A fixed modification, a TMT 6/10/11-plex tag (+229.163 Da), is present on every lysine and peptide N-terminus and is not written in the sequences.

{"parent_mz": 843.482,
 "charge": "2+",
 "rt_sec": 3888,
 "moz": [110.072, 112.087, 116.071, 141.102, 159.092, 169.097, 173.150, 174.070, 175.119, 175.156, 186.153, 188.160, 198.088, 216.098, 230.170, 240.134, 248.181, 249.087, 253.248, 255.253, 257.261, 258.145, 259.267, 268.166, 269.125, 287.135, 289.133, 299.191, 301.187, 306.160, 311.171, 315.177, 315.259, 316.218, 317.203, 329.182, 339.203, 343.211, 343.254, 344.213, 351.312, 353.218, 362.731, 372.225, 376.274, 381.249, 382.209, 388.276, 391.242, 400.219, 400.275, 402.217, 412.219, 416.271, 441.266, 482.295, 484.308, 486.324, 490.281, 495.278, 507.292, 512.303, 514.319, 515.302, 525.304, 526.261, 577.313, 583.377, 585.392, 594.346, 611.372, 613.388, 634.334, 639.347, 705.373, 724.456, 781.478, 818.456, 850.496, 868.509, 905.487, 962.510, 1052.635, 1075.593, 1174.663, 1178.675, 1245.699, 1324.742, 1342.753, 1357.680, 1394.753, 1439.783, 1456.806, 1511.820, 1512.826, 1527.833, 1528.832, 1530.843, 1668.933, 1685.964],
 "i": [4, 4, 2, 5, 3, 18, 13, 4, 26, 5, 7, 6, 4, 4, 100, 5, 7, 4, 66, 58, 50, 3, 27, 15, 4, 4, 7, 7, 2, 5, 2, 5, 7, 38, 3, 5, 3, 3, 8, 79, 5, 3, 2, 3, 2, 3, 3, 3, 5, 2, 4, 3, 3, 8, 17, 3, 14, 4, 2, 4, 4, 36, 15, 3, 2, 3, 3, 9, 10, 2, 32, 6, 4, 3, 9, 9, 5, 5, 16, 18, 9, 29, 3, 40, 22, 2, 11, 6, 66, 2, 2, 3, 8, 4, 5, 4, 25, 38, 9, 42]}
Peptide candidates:
#1 NPAVLGSIAGSAIMR (very strong)
PTMs: only the fixed ones
Chemical formula: C70[13C]4H129N20[15N]O21S
Monoisotopic mass: 1684.9497 Da
Bonds covered: 13 of 14
Neutral mass: 1684.949 Da
Fragment matches:
230.170,intact tag
344.213,b1
1342.753,y14
1685.964,prec
1075.593,y11
316.218,a1
512.303,b3
611.372,b4
962.510,y10
175.119,y1
1174.663,y12
868.509,b7
169.097,internal-PA
441.266,b2
850.496,b7-18
268.166,internal-PAV
484.308,a3
1245.699,y13
724.456,b5
705.373,y7
905.487,y9
583.377,a4
289.133,y2-17
1324.742,y14-18
781.478,b6
141.102,internal-PA-28
306.160,y2
818.456,y8
240.134,internal-LGS-18
329.182,internal-GSIA
634.334,y6
495.278,b3-17
112.087,immonium R-17
216.098,internal-AGS
287.135,internal-AGSA
198.088,internal-AGS-18
402.217,y3-17
577.313,y5
1052.635,b9
381.249,internal-PAVL
258.145,internal-LGS
525.304,internal-PAVLGS
490.281,y4
1178.675,b11-18
594.346,b4-17

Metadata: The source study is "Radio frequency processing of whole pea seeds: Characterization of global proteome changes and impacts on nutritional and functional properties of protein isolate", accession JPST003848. The biological source of the sample is Lathyrus oleraceus subsp. oleraceus. Sample conditions: material: seed protein isolate. The proteins were cleaved with trypsin. Source instrument: Q Exactive.